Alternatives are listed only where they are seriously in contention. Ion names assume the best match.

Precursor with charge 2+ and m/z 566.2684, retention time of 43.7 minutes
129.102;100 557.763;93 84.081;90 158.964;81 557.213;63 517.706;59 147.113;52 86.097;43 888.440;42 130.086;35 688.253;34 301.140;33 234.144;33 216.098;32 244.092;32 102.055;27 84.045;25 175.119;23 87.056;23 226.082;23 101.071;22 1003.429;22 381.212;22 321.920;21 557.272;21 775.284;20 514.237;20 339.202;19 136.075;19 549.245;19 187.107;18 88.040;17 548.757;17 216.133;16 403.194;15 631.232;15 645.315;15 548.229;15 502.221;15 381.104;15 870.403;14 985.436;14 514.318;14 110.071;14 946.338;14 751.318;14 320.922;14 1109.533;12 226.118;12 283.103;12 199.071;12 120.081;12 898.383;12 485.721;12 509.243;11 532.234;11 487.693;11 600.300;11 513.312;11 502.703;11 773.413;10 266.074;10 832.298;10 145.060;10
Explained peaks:
mz,ion
147.113,y_1 +K
234.144,y_2 +S
381.212,y_3 +F
532.234,y_4 +E[Cation:Na]
645.315,y_5 +L
773.413,y_6 +K
888.440,y_7 +D
509.243,y_8++ +E
244.092,b_2 +NE
600.300,b_5 +DKL
751.318,b_6 +E[Cation:Na]
898.383,b_7 +F
985.436,b_8 +S
129.102,y_1-H2O
130.086,y_1-NH3
216.133,y_2-H2O
226.082,b_2-H2O
87.056,a_1
216.098,a_2
557.272,prec-H2O++
557.763,prec-NH3++
84.045,imm. E-H2O
84.081,imm. K-NH3
86.097,imm. L/I
88.040,imm. D
102.055,imm. E
120.081,imm. F
Shortlist:
1) NEDKLEFSK plus a sodium ion in place of a proton (+21.982 Da), site not determined (confidence 0.90)
Neutral mass: 1130.522 Da

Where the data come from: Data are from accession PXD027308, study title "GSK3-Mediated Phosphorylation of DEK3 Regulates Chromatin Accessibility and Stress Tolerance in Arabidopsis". The sample under study is from Arabidopsis thaliana. Sample conditions: material: seedling nuclei; time: 10 days old; genotype: DEK3-GFP wild type; treatment: GFP immunoprecipitation; extract: anti-GFP pull-down of cross-linked nuclear extract. The protein sample was treated with trypsin for digestion. The mass spectrometer used was Q Exactive, with HCD as the fragmentation method.